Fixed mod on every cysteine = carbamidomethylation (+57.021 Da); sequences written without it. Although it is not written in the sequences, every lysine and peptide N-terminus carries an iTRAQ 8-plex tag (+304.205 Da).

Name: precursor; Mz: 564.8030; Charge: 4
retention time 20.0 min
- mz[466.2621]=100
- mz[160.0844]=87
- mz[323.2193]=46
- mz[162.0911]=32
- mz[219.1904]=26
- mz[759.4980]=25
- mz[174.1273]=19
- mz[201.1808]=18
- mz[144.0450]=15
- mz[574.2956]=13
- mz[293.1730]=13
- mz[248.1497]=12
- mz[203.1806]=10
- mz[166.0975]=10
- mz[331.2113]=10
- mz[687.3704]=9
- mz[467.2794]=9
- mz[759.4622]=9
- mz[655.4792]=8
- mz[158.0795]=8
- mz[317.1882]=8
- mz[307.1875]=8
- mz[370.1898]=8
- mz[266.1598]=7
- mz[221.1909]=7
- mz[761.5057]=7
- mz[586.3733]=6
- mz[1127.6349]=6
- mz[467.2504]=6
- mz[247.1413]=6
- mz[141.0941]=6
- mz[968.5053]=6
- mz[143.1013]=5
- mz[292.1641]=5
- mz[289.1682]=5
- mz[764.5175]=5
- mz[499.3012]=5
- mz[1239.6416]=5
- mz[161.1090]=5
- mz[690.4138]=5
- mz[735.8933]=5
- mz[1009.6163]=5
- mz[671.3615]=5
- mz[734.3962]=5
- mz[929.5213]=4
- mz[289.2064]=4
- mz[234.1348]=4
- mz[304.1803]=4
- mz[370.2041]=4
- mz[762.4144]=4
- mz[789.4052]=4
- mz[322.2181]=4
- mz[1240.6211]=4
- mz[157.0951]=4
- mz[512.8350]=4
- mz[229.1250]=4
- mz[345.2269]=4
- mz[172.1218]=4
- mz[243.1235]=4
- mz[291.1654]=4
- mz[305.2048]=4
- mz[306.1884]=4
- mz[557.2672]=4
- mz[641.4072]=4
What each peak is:
331.21,y3
574.30,y5
687.37,y6
671.36,b7++
735.89,b8++
557.27,y5-NH3
Shortlist:
1. TKGDSDEEVIQDGVR (prob. 90%)
Modifications: only the fixed ones; Mass error: -1.1 ppm; Intensity explained: 7%; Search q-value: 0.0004

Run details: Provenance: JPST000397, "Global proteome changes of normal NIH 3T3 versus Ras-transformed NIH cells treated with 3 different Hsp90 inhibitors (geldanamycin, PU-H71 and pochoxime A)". Taxon: Mus musculus. Sample details: material: cultured fibroblast cells; time: 24 h treatment; medium: DMEM with 10% fetal bovine serum; mixed in run: normal NIH-3T3 and Ras-transformed NIH-3T3 cells treated with vehicle (DMSO), geldanamycin, PU-H71 or pochoxime A. Digestion enzyme: trypsin. Data acquired on TripleTOF 5600.